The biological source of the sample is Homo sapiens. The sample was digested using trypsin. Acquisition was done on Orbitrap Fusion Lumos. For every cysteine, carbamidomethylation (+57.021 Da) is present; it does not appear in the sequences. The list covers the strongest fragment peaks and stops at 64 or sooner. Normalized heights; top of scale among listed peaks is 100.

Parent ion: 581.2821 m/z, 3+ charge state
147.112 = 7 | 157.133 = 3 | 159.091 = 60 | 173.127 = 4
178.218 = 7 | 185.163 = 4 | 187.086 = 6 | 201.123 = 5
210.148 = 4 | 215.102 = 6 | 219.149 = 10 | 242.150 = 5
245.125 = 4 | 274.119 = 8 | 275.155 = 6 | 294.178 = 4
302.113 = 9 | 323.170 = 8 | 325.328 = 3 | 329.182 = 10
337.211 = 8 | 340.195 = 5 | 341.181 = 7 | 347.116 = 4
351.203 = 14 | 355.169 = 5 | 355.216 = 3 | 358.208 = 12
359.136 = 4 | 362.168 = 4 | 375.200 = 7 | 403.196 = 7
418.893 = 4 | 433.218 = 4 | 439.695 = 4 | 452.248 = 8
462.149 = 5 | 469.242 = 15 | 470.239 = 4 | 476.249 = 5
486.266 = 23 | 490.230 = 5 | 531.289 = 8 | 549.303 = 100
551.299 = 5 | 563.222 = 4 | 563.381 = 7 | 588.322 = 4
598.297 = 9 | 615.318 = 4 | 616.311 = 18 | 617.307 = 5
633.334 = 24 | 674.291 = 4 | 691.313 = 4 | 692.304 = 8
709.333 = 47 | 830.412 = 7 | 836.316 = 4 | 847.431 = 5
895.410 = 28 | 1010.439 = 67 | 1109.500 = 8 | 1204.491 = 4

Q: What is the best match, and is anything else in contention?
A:
1. R[Deamidated]SIQFVDWCPTGFK (confidence 0.90)

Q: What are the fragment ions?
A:
147.112  y1
159.091  imm. W
173.127  int. SI-CO
201.123  int. SI
215.102  int. VD
242.150  int. IQ
245.125  b2
274.119  int. DW-CO
275.155  y5++
294.178  y2
302.113  int. DW
329.182  int. SIQ
340.195  b3-H2O
341.181  b3-NH3
347.116  int. WC
351.203  y3
355.169  y6++
358.208  b3
359.136  int. CPT
362.168  int. FVD
375.200  int. QFV
403.196  int. PTGF
439.695  y7-NH3++
452.248  y4
469.242  b4-NH3
476.249  int. SIQF
486.266  b4
490.230  int. QFVD
531.289  y5-H2O
549.303  y5
615.318  b5-H2O
616.311  b5-NH3
633.334  b5
692.304  y6-NH3
709.333  y6
830.412  b7-NH3
847.431  b7
895.410  y7
1010.439  y8
1109.500  y9

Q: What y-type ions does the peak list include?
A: y1, y2, y3, y4, y5, y6, y7, y8 and y9.